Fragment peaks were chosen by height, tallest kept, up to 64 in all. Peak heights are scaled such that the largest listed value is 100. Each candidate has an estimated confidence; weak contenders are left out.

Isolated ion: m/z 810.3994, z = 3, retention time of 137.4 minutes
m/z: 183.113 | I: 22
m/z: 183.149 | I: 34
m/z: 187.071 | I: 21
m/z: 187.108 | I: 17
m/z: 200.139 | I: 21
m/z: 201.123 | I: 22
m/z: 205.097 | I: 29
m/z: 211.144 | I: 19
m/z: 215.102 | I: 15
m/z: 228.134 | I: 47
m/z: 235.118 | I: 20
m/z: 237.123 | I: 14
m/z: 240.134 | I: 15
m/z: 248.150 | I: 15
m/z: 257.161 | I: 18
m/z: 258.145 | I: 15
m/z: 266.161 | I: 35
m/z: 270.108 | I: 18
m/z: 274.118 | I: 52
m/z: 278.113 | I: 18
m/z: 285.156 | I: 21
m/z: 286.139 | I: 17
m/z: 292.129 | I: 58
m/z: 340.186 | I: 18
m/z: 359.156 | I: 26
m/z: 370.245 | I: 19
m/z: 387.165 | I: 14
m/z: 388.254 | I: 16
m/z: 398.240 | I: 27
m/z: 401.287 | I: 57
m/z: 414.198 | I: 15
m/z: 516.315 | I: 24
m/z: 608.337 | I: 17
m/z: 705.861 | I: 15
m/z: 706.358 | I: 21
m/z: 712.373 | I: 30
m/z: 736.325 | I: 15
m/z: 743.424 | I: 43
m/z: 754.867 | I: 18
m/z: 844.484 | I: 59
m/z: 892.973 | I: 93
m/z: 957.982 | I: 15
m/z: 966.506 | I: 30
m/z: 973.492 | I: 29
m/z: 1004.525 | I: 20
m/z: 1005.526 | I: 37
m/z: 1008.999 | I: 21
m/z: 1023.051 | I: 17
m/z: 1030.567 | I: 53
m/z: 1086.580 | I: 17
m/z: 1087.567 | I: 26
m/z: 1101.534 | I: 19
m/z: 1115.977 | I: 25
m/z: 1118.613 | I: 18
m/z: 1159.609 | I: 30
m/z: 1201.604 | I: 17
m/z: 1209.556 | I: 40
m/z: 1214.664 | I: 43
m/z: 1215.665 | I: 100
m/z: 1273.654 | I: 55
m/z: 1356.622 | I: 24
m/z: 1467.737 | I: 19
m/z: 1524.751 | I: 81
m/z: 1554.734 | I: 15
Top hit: GAVGETYNIGGHNEWTNIDLIR [secure, 99%]
Precursor mass error: -0.3 ppm; Explained intensity: 32%; Cleavages seen: 13 of 21; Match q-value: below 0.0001; Source protein: dTDP-glucose 4,6-dehydratase (rfbB, Q8KFL8)
Peak annotations:
* 200.139 = a3+
* 228.134 = b3+
* 257.161 = a4+
* 285.156 = b4+
* 286.139 = internal VGE
* 401.287 = y3+
* 414.198 = b5+
* 516.315 = y4+
* 705.861 = y11++
* 706.358 = y11++ M+1
* 844.484 = y7+
* 957.982 = y16++
* 1030.567 = y8+
* 1101.534 = y19++
* 1159.609 = y9+
* 1273.654 = y10+
* 1467.737 = y12+
* 1524.751 = y13+

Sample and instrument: The sample was obtained from Chlorobaculum tepidum TLS. Sample details: material: whole cell lysate; time: 20 hours post incubation. Peptides were produced with trypsin as the protease. Fragmentation used: HCD.